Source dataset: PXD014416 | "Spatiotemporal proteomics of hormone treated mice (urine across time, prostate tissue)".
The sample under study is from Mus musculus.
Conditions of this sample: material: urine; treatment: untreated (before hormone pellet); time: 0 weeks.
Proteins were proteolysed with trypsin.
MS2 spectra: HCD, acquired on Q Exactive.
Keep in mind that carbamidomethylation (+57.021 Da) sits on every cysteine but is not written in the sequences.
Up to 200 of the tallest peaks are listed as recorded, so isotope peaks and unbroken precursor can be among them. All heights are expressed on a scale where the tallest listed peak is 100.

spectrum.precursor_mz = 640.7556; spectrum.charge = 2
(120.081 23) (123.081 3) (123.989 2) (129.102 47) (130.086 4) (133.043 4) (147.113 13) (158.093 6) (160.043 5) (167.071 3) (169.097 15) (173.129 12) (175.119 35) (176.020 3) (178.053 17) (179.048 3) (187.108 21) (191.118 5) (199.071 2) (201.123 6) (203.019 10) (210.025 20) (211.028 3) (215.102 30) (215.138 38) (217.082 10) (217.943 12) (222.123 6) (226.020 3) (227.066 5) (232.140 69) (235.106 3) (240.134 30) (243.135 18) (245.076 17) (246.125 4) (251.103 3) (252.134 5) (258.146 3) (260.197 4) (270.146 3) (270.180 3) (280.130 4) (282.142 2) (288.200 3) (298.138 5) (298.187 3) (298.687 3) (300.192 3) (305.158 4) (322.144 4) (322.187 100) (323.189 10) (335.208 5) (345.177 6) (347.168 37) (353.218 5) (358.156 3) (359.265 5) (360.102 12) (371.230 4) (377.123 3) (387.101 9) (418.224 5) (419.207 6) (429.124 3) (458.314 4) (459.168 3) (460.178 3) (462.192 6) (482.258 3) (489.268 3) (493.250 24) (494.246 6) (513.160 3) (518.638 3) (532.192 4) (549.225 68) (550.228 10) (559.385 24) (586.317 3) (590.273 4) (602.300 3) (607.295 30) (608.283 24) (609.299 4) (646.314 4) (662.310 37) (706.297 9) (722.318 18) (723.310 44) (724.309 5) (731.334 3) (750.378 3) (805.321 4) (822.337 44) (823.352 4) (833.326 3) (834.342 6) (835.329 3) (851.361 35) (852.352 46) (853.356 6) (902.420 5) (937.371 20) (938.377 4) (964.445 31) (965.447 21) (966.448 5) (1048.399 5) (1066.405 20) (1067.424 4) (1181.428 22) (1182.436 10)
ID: VDEDCISDN[+0.9840]GR
Conf.: 99%
Formula: C48H77N15O24S
Calculated monoisotopic mass: 1279.4987 Da
Precursor mass error: -1.6 ppm
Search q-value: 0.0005
Measured neutral mass: 1279.497 Da
Order taken from the database: none
Fragment matches: 133.04 (immonium C(cam)) | 158.09 (y1-NH3) | 175.12 (y1) | 187.11 (a2) | 215.10 (b2) | 232.14 (y2) | 347.17 (y3) | 360.10 (internal-DED) | 459.17 (b4) | 460.18 (y8-H2O^2+) | 462.19 (y4) | 532.19 (y5-NH3) | 549.23 (y5) | 550.23 (y5 isotope) | 662.31 (y6) | 805.32 (y7-NH3) | 822.34 (y7) | 937.37 (y8) | 938.38 (y8 isotope) | 1048.40 (y9-H2O) | 1066.41 (y9) | 1181.43 (y10) | 1182.44 (y10 isotope)